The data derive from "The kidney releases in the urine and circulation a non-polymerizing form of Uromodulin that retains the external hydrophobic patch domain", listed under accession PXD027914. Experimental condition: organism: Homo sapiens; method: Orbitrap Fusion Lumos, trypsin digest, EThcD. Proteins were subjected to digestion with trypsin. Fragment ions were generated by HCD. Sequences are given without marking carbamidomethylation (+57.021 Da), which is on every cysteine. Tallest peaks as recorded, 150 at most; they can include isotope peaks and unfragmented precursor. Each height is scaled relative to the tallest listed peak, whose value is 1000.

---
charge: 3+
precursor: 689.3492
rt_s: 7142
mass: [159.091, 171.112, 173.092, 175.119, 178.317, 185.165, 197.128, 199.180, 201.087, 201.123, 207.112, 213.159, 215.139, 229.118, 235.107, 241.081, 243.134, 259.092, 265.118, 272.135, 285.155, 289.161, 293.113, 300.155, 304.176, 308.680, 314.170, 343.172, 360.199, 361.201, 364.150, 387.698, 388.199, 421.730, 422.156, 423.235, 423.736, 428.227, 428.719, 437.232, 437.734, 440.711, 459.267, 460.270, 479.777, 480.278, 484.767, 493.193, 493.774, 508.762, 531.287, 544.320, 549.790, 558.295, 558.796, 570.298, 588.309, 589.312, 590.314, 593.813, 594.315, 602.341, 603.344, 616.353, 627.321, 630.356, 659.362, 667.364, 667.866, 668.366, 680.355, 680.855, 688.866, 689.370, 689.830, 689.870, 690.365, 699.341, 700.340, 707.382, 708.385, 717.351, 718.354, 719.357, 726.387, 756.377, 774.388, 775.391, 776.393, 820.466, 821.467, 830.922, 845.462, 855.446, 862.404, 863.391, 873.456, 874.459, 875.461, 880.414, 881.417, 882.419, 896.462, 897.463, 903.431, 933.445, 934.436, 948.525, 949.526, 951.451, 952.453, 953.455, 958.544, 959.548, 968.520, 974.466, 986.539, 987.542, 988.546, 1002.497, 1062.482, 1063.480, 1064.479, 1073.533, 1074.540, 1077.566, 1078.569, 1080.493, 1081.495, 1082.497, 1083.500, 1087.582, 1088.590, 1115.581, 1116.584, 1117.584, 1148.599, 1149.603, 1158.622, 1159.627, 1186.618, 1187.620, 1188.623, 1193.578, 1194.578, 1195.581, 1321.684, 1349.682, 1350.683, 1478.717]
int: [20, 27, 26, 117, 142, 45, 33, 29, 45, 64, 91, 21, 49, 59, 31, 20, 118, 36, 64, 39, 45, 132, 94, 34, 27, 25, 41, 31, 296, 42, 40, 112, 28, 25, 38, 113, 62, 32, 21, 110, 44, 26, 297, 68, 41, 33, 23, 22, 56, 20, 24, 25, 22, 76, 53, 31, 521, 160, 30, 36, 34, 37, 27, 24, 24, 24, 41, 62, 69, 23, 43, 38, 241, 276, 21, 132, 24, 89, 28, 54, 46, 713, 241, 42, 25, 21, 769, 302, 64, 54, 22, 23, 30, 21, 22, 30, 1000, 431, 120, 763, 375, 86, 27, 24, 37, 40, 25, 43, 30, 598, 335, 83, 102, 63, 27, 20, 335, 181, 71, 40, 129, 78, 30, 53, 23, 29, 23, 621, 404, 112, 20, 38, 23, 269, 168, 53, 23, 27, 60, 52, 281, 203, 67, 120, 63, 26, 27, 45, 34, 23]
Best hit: FRQGLGDVIEAYEEVANR - 99%
Modified residues: none | Calculated monoisotopic mass: 2065.0229 Da | Error: +1.4 ppm | Share of listed intensity explained: 85% | Order taken from the database: F1-R2, Q3-L5
Peak annotations:
171.112  internal GL
173.092  internal EA-28
175.119  y(1)
185.165  internal VI-28
201.087  internal EA
201.123  internal EV-28
207.112  internal AY-28
213.159  internal VI
215.139  internal IE-28
229.118  internal EV
235.107  internal AY
241.081  internal EE-18
243.134  internal IE
259.092  internal EE
265.118  internal YE-28
272.135  y(2)-17
285.155  internal VAN
289.161  y(2)
293.113  internal YE
300.155  internal EVA
304.176  b(2)
314.170  internal IEA
343.172  y(3)-17
360.199  y(3)
361.201  y(3) 13C
364.150  internal EAY
387.698  b(7)(2+)
388.199  b(7)(2+) 13C
422.156  internal YEE
428.227  b(8)-18(2+)
428.719  b(8)-17(2+)
437.232  b(8)(2+)
437.734  b(8)(2+) 13C
440.711  y(7)(2+)
459.267  y(4)
460.270  y(4) 13C
484.767  b(9)-18(2+)
493.193  internal EAYE
493.774  b(9)(2+)
558.295  b(10)(2+)
558.796  b(10)(2+) 13C
570.298  y(5)-18
588.309  y(5)
589.312  y(5) 13C
590.314  y(5) 13C2
593.813  b(11)(2+)
594.315  b(11)(2+) 13C
602.341  b(5)
603.344  b(5) 13C
659.362  b(6)
699.341  y(6)-18
700.340  y(6)-18 13C
717.351  y(6)
718.354  y(6) 13C
719.357  y(6) 13C2
756.377  b(7)-18
774.388  b(7)
775.391  b(7) 13C
776.393  b(7) 13C2
845.462  a(8)
855.446  b(8)-18
862.404  y(7)-18
863.391  y(7)-17
873.456  b(8)
874.459  b(8) 13C
875.461  b(8) 13C2
880.414  y(7)
881.417  y(7) 13C
882.419  y(7) 13C2
933.445  y(8)-18
951.451  y(8)
952.453  y(8) 13C
953.455  y(8) 13C2
958.544  a(9)
959.548  a(9) 13C
986.539  b(9)
987.542  b(9) 13C
988.546  b(9) 13C2
1062.482  y(9)-18
1063.480  y(9)-18 13C
1064.479  y(9)-18 13C2
1080.493  y(9)
1081.495  y(9) 13C
1082.497  y(9) 13C2
1083.500  y(9) 13C3
1087.582  a(10)
1088.590  a(10) 13C
1115.581  b(10)
1116.584  b(10) 13C
1117.584  b(10) 13C2
1158.622  a(11)
1159.627  a(11) 13C
1186.618  b(11)
1187.620  b(11) 13C
1188.623  b(11) 13C2
1193.578  y(10)
1194.578  y(10) 13C
1195.581  y(10) 13C2
1321.684  a(12)
1349.682  b(12)
1350.683  b(12) 13C
1478.717  b(13)